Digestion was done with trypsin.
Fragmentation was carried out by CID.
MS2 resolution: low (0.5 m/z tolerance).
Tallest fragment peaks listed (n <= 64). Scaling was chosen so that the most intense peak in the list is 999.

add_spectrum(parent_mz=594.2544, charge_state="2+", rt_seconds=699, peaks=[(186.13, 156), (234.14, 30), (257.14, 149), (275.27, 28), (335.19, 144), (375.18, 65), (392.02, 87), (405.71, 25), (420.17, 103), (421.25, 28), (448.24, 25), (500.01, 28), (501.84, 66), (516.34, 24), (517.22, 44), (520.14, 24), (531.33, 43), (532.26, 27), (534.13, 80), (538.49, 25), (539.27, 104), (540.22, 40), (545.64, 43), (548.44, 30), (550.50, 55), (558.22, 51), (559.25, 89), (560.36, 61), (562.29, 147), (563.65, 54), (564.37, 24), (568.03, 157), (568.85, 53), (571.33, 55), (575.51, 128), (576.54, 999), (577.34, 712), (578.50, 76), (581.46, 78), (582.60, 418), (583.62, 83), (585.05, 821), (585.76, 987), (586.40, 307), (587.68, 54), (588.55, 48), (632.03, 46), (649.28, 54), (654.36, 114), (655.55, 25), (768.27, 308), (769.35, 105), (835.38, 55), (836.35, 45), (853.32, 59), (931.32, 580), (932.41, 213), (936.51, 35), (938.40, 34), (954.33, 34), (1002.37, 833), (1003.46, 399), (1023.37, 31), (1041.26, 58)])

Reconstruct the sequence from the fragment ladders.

Neutral precursor mass: 1186.494 Da, from m/z 594.2544 at charge 2+.

y series, C-terminal end first, starting from the mass of water plus a proton (19.018):
y2 234.14: +215.12 = perhaps K/Q + S, or N + T (order unknown)
y3 335.19: +101.05 = T
y5 539.27: +204.08 = perhaps C + T, or F + G, or G + M(+15.99) (order unknown)
y6 654.36: +115.09 = D
y7 768.27: +113.91 = N
y8 931.32: +163.05 = Y
y9 1002.37: +71.05 = A
Step from the final y ion to the whole peptide (MH+): 185.13 = perhaps A + N, or G + K/Q (order unknown)

b series, reading in from the N-terminus, initial value a proton (1.007):
b2 186.13: +185.12 = perhaps A + N, or G + K/Q (order unknown)
b3 257.14: +71.01 = A
b4 420.17: +163.03 = Y
b5 534.13: +113.96 = N
b6 649.28: +115.15 = D
b8 853.32: +204.04 = perhaps C + T, or F + G, or G + M(+15.99) (order unknown)
b9 954.33: +101.01 = T
b10 1041.26: +86.93 = S
Last b -> MH+ - H2O (whole peptide): 128.23 = K/Q

These singly charged ions give only part of the sequence: {185.12}AYND{204.04}TS(K/Q).

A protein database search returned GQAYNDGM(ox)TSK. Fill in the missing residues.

Gap 185.12 -> GQ (185.080)
Gap 204.04 -> GM(ox) (204.057)
Its calculated mass is 1186.492 Da, and the precursor gives 1186.494.

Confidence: firm, 99%
Annotated peaks: 186.13: b2+, 234.14: y2+, 257.14: b3+, 335.19: y3+, 420.17: b4+, 421.25: b4+ iso1, 501.84: y9++, 517.22: b5-NH3+, 534.13: b5+, 539.27: y5+, 540.22: y5+ iso1, 585.05: precursor-H2O++, 649.28: b6+, 654.36: y6+, 655.55: y6+ iso1, 768.27: y7+, 769.35: y7+ iso1, 835.38: b8-H2O+, 853.32: b8+, 931.32: y8+, 932.41: y8+ iso1, 954.33: b9+, 1002.37: y9+, 1003.46: y9+ iso1, 1023.37: b10-H2O+, 1041.26: b10+